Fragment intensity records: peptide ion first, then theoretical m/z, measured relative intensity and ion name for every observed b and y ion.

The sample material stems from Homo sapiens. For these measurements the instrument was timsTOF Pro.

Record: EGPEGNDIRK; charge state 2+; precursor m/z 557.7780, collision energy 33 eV
303.214 = 14 (y2)
416.298 = 100 (y3)
531.325 = 92 (y4)
699.258 = 14 (b7)
702.389 = 24 (y6)
812.342 = 10 (b8)
831.432 = 27 (y7)
968.443 = 21 (b9)

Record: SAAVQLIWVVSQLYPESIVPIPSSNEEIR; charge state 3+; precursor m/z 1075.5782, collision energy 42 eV
230.114 = 46 (b3)
288.203 = 24 (y2)
466.228 = 38 (y8^2+)
570.325 = 38 (b6)
571.296 = 100 (y10^2+)
620.830 = 36 (y11^2+)
683.409 = 31 (b7)
833.936 = 76 (y15^2+)
834.395 = 31 (y7)
869.488 = 29 (b8)
915.468 = 26 (y16^2+)
931.448 = 44 (y8)
968.556 = 30 (b9)
1067.625 = 20 (b10)
1141.585 = 43 (y10)
1154.657 = 28 (b11)
1240.653 = 20 (y11)

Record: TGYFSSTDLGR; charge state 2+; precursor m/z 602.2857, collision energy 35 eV
322.140 = 32 (b3)
345.224 = 73 (y3)
460.251 = 73 (y4)
561.299 = 20 (y5)
643.272 = 60 (b6)
648.331 = 100 (y6)
735.363 = 81 (y7)
882.432 = 78 (y8)
1102.516 = 40 (y10)

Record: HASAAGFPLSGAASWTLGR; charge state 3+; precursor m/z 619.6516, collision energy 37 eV
296.135 = 16 (b3)
360.195 = 24 (y6^2+)
370.180 = 58 (b8^2+)
438.210 = 37 (b5)
446.272 = 39 (y4)
495.231 = 100 (b6)
534.267 = 41 (b12^2+)
632.352 = 52 (y5)
642.299 = 52 (b7)
719.383 = 27 (y6)
739.352 = 17 (b8)
790.421 = 35 (y7)
813.407 = 21 (b17^2+)
852.436 = 18 (b9)
861.458 = 24 (y8)
918.479 = 17 (y9)
1005.511 = 32 (y10)
1067.527 = 26 (b12)
1118.595 = 18 (y11)
1215.648 = 38 (y12)

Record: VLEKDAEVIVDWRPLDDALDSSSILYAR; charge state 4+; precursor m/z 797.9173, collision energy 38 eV
409.219 = 100 (y3)
448.745 = 62 (y8^2+)
470.297 = 22 (b4)
522.303 = 37 (y4)
548.816 = 46 (b10^2+)
585.324 = 84 (b5)
635.388 = 32 (y5)
656.361 = 20 (b6)
722.420 = 27 (y6)
777.420 = 22 (b13^2+)
785.404 = 84 (b7)
809.452 = 19 (y7)
882.488 = 18 (b15^2+)
884.472 = 36 (b8)
896.465 = 53 (y16^2+)
896.484 = 47 (y8)
940.002 = 34 (b16^2+)
989.505 = 59 (y17^2+)
997.515 = 80 (b17^2+)
997.556 = 24 (b9)
1011.511 = 35 (y9)
1033.034 = 93 (b18^2+)
1089.576 = 60 (b19^2+)
1096.553 = 16 (y19^2+)
1124.595 = 22 (y10)
1147.089 = 36 (b20^2+)
1153.095 = 28 (y20^2+)
1211.652 = 26 (b11)
1397.731 = 35 (b12)

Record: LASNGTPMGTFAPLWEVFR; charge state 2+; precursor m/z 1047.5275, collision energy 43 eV
322.187 = 90 (y2)
550.298 = 73 (y4)
736.378 = 33 (y5)
946.515 = 100 (y7)
1017.552 = 60 (y8)
1164.620 = 67 (y9)
1550.782 = 21 (y13)

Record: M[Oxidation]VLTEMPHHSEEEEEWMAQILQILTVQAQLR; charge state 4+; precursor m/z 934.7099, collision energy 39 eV
487.299 = 59 (y4)
615.357 = 95 (y5)
714.426 = 67 (y6)
815.473 = 61 (y7)
848.353 = 55 (b14^2+)
928.557 = 34 (y8)
1005.914 = 58 (b16^2+)
1041.641 = 44 (y9)
1071.434 = 92 (b17^2+)
1106.953 = 100 (b18^2+)
1169.700 = 33 (y10)
1170.982 = 46 (b19^2+)
1227.524 = 62 (b20^2+)
1348.095 = 47 (b22^2+)

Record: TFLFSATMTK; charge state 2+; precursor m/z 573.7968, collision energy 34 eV
480.249 = 59 (y4)
638.318 = 80 (y6)
768.393 = 61 (b7)
785.386 = 32 (y7)
898.470 = 44 (y8)
899.433 = 100 (b8)
1045.539 = 53 (y9)